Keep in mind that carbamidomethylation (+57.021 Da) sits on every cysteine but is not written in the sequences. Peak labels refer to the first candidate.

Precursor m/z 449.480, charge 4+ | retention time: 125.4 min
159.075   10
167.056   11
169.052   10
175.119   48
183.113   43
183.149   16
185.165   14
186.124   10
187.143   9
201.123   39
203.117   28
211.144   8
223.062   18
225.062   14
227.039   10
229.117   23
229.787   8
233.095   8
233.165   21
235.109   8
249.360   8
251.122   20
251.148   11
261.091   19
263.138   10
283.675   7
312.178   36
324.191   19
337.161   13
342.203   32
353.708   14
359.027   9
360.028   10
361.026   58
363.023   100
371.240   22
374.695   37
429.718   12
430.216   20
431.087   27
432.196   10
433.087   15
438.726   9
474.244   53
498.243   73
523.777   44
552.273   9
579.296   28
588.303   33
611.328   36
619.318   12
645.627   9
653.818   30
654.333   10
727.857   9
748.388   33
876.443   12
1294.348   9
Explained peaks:
175.119: y1 +R
312.178: y2 +H
498.243: y4 +GE
611.328: y5 +I
748.388: y6 +H
374.695: y6²⁺
876.443: y7 +Q
438.726: y7²⁺
474.244: y8²⁺ +A
523.777: y9²⁺ +V
588.303: y10²⁺ +E
653.818: y11²⁺ +M
229.117: b2 +EV
342.203: b3 +L
429.718: y7-H2O²⁺
430.216: y7-NH3²⁺
579.296: y10-H2O²⁺
324.191: b3-H2O
201.123: a2
233.095: internal-ME-CO
251.148: internal-HI
261.091: internal-ME
337.161: internal-AQH
Ranked matches:
1. EVLFMEVAQHIGEHR | 0.99
PTMs: none; Matched intensity: 52%; Cleavages seen: 12 of 14; Taxon: Aquifex aeolicus; Neutral mass: 1793.891 Da; Stretches of unproven order: E1-V2, G12-E13

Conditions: The biological material was derived from Aquifex aeolicus. Sample details: strain: VF5; material: cells; medium: SME mineral medium with thiosulfate under H2/CO2; time: late exponential phase; extract: total protein extract (5% SDS), S-Trap digestion. Cleavage enzyme: trypsin. The mass spectrometer used was Q Exactive, with HCD as the fragmentation method.